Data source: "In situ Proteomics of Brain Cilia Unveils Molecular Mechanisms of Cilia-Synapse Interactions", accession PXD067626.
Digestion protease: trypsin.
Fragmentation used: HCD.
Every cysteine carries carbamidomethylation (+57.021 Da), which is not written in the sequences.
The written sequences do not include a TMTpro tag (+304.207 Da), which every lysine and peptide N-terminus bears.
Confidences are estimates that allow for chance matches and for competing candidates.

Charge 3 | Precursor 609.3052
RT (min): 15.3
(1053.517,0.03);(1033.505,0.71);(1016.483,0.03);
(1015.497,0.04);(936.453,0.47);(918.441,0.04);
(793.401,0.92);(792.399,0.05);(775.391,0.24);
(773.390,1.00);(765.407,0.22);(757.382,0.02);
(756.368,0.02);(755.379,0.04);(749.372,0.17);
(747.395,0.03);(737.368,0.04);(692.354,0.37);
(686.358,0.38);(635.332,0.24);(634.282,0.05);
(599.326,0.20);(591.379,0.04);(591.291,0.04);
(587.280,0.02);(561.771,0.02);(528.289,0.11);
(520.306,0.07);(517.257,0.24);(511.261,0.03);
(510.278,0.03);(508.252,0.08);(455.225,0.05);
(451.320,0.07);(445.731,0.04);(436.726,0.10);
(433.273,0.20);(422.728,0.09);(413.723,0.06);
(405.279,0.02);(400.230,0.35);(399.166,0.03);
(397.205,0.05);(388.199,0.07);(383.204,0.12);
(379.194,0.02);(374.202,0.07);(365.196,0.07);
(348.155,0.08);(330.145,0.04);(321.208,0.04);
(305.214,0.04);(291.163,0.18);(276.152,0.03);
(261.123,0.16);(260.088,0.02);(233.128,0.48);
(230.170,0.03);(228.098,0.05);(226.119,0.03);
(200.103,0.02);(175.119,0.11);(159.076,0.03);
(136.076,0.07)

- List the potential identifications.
    QSDGTPYSSAQPQR: 99%

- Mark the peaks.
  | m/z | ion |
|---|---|
| 136.076 | imm Y |
| 159.076 | GT internal |
| 175.119 | y1 |
| 200.103 | AQ internal |
| 226.119 | QP internal |
| 233.128 | PY-CO internal |
| 260.088 | SDG internal |
| 261.123 | PY internal |
| 305.214 | tag ion |
| 330.145 | PYS-H2O internal |
| 348.155 | PYS internal |
| 383.204 | y3-NH3 |
| 400.230 | y3 |
| 405.279 | a1 |
| 433.273 | b1 |
| 508.252 | y9-H2O 2+ |
| 510.278 | y4-H2O |
| 511.261 | y4-NH3 |
| 517.257 | y9 2+ |
| 520.306 | b2 |
| 528.289 | y4 |
| 587.280 | y11-H2O 2+ |
| 599.326 | y5 |
| 634.282 | PYSSAQ internal |
| 635.332 | b3 |
| 686.358 | y6 |
| 692.354 | b4 |
| 755.379 | y7-H2O |
| 756.368 | y7-NH3 |
| 765.407 | a5 |
| 773.390 | y7 |
| 775.391 | b5-H2O |
| 793.401 | b5 |
| 918.441 | y8-H2O |
| 936.453 | y8 |
| 1015.497 | y9-H2O |
| 1016.483 | y9-NH3 |
| 1033.505 | y9 |
| 1053.517 | b7 |

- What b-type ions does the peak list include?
  b1, b2, b3, b4, b5 and b7.

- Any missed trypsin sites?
  No site was missed.

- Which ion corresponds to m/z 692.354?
  mz=692.354; ion=b4; description=the first 4 residues (QSDG), charge 1+

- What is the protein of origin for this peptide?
  G protein-regulated inducer of neurite outgrowth 1 (Gprin1, Q3UNH4), residues 648 to 661.